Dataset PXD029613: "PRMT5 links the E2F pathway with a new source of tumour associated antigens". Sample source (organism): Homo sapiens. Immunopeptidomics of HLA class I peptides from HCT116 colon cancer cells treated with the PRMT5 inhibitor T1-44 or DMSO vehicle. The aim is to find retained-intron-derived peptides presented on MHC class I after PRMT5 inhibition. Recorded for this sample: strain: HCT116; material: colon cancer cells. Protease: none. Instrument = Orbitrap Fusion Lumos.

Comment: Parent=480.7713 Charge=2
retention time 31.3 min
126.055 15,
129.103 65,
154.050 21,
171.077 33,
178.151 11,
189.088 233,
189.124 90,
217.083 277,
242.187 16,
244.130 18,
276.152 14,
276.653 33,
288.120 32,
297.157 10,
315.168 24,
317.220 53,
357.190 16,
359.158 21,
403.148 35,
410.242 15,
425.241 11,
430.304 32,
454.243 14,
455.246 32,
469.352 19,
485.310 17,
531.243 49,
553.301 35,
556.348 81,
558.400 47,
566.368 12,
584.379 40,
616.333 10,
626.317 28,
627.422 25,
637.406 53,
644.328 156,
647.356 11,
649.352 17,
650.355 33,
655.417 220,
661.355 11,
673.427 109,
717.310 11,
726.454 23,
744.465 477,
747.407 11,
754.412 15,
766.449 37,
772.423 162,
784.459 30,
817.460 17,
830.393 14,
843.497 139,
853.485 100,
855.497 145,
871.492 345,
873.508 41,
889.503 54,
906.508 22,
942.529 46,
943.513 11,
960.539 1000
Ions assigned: y_2 +VA at 189.124 | y_3 +K at 317.220 | y_4 +I at 430.304 | y_5 +K at 558.400 | y_6 +D at 673.427 | y_7 +A at 744.465 | y_8 +E at 873.508 | b_2 +SE at 217.083 | b_3 +A at 288.120 | b_4 +D at 403.148 | b_5 +K at 531.243 | b_6 +I at 644.328 | b_7 +K at 772.423 | b_8 +V at 871.492 | y_6-H2O at 655.417 | y_7-H2O at 726.454 | y_8-H2O at 855.497 | b_6-H2O at 626.317 | b_7-H2O at 754.412 | b_8-H2O at 853.485 | a_2 at 189.088 | a_6 at 616.333 | a_8 at 843.497 | p at 960.539 | KI internal at 242.187 | DK internal at 244.130 | ADK internal at 315.168 | KIKV internal at 469.352 | DKIK internal at 485.310
Suggested sequence: SEADKIKVA
Confidence: very high, 99%
Could also be: nothing close
Mods: none; Matched intensity: 82%; Cleavages seen: 8 of 8; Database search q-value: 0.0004; Protein's organism: Homo sapiens; Neutral mass: 959.528 Da; Stretches of unproven order: none